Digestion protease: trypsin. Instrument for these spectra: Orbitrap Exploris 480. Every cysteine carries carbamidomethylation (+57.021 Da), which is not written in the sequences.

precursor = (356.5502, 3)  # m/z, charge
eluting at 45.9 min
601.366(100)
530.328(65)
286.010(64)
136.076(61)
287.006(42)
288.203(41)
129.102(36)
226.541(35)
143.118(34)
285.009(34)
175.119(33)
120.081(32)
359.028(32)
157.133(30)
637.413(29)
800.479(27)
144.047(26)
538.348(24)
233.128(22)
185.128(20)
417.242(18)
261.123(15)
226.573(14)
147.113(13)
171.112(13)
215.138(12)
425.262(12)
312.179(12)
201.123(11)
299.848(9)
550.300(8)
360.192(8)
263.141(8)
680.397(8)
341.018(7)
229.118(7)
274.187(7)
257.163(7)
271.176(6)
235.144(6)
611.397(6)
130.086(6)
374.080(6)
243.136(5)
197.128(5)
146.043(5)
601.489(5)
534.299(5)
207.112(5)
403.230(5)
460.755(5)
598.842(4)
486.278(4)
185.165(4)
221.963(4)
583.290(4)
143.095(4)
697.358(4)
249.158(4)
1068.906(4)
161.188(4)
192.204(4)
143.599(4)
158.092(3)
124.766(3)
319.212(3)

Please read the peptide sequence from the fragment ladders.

The precursor at m/z 356.5502 with charge 3+ has a neutral mass of 1066.629 Da.

For the y series, read from the C-terminus and start from water plus a proton (19.018):
y1 175.119: +156.101 = R
y2 312.179: +137.060 = H
y3 425.262: +113.083 = L/I
y4 538.348: +113.086 = L/I
y5 637.413: +99.065 = V
y6 800.479: +163.066 = Y
Subtract the last y ion from the whole peptide (MH+): 267.16 = an unresolved gap

So far the sequence reads [267.16]YVLLHR, with masses in place of the unread parts. L stands for leucine or isoleucine, which have the same mass.

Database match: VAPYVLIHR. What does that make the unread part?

VAP accounts for the 267.16 gap (calc. 267.158).
The peptide's calculated mass is 1066.629 Da.

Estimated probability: 0.99
Explained peaks: 136.076 immonium Y, 143.118 a2, 158.092 y1-NH3, 171.112 b2, 175.119 y1, 299.848 y7+++, 312.179 y2, 319.212 y5++, 360.192 int PYV, 425.262 y3, 538.348 y4, 637.413 y5, 800.479 y6